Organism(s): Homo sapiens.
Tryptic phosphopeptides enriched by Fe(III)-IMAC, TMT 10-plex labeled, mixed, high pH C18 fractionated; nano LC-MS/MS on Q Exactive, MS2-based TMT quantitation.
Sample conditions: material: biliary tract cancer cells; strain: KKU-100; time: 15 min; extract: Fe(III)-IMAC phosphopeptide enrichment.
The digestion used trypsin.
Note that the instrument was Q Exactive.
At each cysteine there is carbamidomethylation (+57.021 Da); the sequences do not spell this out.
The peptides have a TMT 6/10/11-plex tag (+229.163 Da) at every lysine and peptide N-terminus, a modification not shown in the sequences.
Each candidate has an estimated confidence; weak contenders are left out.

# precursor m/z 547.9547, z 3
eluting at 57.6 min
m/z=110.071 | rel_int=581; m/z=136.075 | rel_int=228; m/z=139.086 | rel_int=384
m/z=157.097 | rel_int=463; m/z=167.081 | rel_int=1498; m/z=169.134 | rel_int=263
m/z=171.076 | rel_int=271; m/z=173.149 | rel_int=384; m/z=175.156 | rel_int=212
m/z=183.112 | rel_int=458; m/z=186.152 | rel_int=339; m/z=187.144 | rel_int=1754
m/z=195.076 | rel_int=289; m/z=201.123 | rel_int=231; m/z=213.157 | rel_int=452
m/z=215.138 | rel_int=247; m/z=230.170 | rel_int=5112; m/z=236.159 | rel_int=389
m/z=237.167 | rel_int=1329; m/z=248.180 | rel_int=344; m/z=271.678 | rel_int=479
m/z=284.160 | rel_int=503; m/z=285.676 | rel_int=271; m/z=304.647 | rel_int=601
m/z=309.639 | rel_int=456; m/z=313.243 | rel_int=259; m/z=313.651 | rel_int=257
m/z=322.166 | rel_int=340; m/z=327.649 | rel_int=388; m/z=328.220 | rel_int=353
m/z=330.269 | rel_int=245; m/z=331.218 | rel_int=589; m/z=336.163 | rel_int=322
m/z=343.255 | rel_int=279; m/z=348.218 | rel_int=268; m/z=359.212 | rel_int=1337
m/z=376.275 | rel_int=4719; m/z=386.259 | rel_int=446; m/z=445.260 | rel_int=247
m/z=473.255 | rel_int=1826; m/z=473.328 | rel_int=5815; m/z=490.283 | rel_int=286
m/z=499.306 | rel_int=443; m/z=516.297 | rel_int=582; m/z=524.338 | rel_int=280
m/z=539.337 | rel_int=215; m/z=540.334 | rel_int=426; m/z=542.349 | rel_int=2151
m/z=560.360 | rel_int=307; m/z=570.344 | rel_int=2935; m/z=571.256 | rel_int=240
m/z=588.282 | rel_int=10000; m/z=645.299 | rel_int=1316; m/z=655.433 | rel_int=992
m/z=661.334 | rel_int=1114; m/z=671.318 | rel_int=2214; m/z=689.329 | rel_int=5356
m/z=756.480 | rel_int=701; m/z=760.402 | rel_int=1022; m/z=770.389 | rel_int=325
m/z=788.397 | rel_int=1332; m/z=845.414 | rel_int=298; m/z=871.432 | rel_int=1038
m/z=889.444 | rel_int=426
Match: ENDTVTIS[Phospho]PK
How sure: 0.99
Elemental formula: C62[13C]8H119N14[15N]2O26P | Monoisotopic mass: 1640.8428 Da | Intensity explained: 74% | Taxon: Homo sapiens | Neutral mass: 1640.842 Da
Fragment ions: 183.112: internal TV-18 | 187.144: internal TI-28 | 201.123: internal TV | 215.138: internal TI | 230.170: tag ion | 237.167: y(2)^2+ | 271.678: y(3)-98^2+ | 328.220: y(4)-98^2+ | 331.218: a(1) | 359.212: b(1) | 376.275: y(1) | 445.260: a(2) | 473.255: b(2) | 473.328: y(2) | 542.349: y(3)-98 | 571.256: b(3)-17 | 588.282: b(3) | 655.433: y(4)-98 | 661.334: a(4) | 671.318: b(4)-18 | 689.329: b(4) | 756.480: y(5)-98 | 760.402: a(5) | 770.389: b(5)-18 | 788.397: b(5) | 871.432: b(6)-18 | 889.444: b(6)